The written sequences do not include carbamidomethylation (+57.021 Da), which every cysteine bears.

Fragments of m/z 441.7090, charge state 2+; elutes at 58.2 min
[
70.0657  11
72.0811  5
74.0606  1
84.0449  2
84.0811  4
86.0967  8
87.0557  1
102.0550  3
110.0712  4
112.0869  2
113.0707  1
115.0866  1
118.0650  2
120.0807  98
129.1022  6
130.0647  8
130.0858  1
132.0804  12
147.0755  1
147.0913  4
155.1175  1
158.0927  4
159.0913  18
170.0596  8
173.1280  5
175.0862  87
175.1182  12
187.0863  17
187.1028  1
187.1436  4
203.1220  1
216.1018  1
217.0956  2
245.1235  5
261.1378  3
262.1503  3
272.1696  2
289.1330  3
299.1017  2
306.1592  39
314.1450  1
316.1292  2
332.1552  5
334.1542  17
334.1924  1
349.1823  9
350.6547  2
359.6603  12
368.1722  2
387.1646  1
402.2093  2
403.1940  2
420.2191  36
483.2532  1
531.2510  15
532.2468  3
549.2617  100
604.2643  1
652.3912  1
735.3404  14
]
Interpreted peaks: 549.2617 [y5] | 120.0807 [F immonium] | 306.1592 [a2] | 159.0913 [W immonium] | 334.1542 [b2] | 531.2510 [y5-H2O] | 735.3404 [y6] | 175.1182 [y1] | 359.6603 [y6-NH3 2+] | 158.0927 [y1-NH3] | 102.0550 [E immonium] | 84.0449 [E-H2O immonium] | 112.0869 [R-NH3 immonium] | 368.1722 [y6 2+]
Possible sequences:
1) FWSSAER: 0.45
Measured neutral mass: 881.403 Da

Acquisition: Species listed for the study: Homo sapiens and Mus musculus. Proteolytic enzyme: trypsin. MS instrument: Q Exactive.